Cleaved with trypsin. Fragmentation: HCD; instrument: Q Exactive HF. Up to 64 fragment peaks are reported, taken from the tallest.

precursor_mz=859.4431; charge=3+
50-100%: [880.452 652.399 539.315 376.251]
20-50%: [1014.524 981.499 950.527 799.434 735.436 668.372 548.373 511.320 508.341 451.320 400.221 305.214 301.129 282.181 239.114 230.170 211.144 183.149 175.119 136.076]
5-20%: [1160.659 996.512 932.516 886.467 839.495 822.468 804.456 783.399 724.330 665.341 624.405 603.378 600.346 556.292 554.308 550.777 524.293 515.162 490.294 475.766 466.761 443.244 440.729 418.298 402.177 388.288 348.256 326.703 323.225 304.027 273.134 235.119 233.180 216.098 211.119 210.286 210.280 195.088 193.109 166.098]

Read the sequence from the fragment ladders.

Precursor m/z 859.4431, charge 3+, neutral mass 2575.307 Da.

y series | from C-terminus | start H2O + H+ (19.018):
y1 451.320: +432.302 = K(+304.21)
y2 508.341: +57.021 = G
y3 668.372: +160.031 = C(+57.02)
y4 783.399: +115.027 = D
y5 880.452: +97.053 = P
y6 981.499: +101.047 = T
Gap from the last y ion to MH+: 1594.82 = an unassigned stretch

b series from the N-terminal end, starting value H+ (1.007):
b1 376.251: +375.244 = A with the terminal +304.21
b2 539.315: +163.064 = Y
b3 652.399: +113.084 = L/I
b4 799.434: +147.035 = M(+15.99)
b5 886.467: +87.033 = S
b6 1014.524: +128.057 = Q

Given the precursor mass, the b ion at 1014.524 and the y ion at 981.499 break bonds that are 581.30 apart: an unassigned stretch

From these steps alone: [TMTpro]-AYLM[Oxidation]SQ[gap 581.30]TPDC[Carbamidomethyl]GK[TMTpro]. Each L may be isoleucine.

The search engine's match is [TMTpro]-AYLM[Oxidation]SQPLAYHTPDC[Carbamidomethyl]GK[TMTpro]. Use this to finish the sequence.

581.30 Da is PLAYH, whose residues add up to 581.296.
The peptide's calculated mass is 2575.306 Da.

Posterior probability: 0.99
Ion assignments: 136.08: Y immonium, 183.15: int(PL-CO), 211.12: int(HT-CO), 211.14: int(PL), 216.10: int(SQ), 239.11: int(HT), 273.13: int(YH-CO), 282.18: int(PLA), 301.13: int(YH), 305.21: cleaved tag, 348.26: a1, 376.25: b1, 402.18: int(YHT), 440.73: y5 2+, 451.32: y1, 508.34: y2, 511.32: a2, 539.32: b2, 550.78: y7-H2O 2+, 624.41: a3, 652.40: b3, 668.37: y3, 735.44: b4-CH4SO, 783.40: y4, 799.43: b4, 822.47: b5-CH4SO, 880.45: y5, 886.47: b5, 950.53: b6-CH4SO, 981.50: y6, 996.51: b6-H2O, 1014.52: b6, 1160.66: b8-CH4SO